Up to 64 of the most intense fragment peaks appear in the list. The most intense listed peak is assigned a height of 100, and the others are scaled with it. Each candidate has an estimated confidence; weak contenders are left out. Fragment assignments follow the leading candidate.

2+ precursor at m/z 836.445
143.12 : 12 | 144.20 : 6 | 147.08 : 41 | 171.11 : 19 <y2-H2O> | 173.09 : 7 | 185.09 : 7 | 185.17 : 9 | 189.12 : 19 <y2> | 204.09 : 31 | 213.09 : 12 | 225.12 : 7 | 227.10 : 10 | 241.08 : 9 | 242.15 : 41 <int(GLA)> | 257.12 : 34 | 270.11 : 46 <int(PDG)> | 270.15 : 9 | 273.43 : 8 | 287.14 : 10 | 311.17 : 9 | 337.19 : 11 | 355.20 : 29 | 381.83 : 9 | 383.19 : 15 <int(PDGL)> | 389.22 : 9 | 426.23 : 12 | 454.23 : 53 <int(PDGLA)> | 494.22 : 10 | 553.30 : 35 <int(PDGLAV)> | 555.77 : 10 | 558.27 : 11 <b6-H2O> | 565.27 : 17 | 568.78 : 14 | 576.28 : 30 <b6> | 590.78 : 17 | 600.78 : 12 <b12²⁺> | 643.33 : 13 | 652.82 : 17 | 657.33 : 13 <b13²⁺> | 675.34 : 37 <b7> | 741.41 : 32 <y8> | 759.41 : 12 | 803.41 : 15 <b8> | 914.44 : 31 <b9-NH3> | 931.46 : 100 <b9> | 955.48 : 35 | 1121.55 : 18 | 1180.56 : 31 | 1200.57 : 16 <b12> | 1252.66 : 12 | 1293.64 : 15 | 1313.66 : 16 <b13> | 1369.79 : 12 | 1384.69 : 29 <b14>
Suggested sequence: GDFGKAVQQPDGLAVLG (confidence 0.90)
Mods: none
Share of listed intensity explained: 52%
Organism: Mus musculus
Measured neutral mass: 1670.875 Da
Residues the ladder does not order: G1-A6, P10-G12, L16-G17

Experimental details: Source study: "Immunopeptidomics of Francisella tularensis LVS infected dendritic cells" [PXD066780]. MHC-II (I-Ab) complexes were immunoprecipitated with Y-3P antibody, acid-eluted and cleaned by SCX and C18 solid-phase extraction. Bacterial pellets were lysed in SDC and digested with Lys-C/trypsin. Nano-LC C18 reversed phase with positive-mode HCD DDA on a Q Exactive. These are peptides measured without any protease digest. Instrument for these spectra: Q Exactive.